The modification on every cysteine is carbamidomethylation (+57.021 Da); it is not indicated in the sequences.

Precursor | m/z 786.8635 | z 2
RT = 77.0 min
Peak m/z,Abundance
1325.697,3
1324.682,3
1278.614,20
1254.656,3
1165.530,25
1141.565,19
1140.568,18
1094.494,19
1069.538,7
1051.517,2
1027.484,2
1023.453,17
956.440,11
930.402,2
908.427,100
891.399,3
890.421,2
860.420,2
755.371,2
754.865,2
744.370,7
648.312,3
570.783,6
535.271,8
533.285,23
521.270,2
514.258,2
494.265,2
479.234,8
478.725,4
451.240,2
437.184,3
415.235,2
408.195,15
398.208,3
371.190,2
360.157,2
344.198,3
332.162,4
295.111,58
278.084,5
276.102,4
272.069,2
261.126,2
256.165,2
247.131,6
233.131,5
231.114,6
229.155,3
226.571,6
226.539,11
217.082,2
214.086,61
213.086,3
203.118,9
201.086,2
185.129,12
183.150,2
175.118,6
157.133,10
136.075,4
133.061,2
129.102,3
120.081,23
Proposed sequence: FM[Oxidation]IAADPYDGGLMR (prob. 0.99)
PTMs: oxidation on M2
Formula: C69H105N17O21S2
Error: +0.8 ppm
Bonds covered: 8 of 13
Peak assignments: [(120.081, "imm(F)"), (136.075, "imm(Y)"), (157.133, "IA-CO internal"), (175.118, "y1+"), (185.129, "IA internal"), (213.086, "DP internal"), (231.114, "b2-CH4SO+"), (233.131, "M[Oxidation]I-CO internal"), (256.165, "IAA internal"), (261.126, "M[Oxidation]I internal"), (295.111, "b2+"), (332.162, "M[Oxidation]IA internal"), (344.198, "b3-CH4SO+"), (371.190, "IAAD internal"), (408.195, "b3+"), (415.235, "b4-CH4SO+"), (451.240, "a4+"), (479.234, "b4+"), (533.285, "y5+"), (648.312, "y6+"), (754.865, "precursor-CH4SO++"), (755.371, "precursor-CH4SO++ 13C"), (890.421, "y8-H2O+"), (891.399, "y8-NH3+"), (908.427, "y8+"), (1023.453, "y9+"), (1094.494, "y10+"), (1165.530, "y11+"), (1278.614, "y12+")]

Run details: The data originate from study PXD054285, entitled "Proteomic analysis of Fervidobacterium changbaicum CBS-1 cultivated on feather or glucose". Taxon: Fervidobacterium changbaicum. Conditions of this sample: strain: CBS-1; genome: CP026721. Peptides were produced with trypsin as the protease. Data acquired on Orbitrap Exploris 480.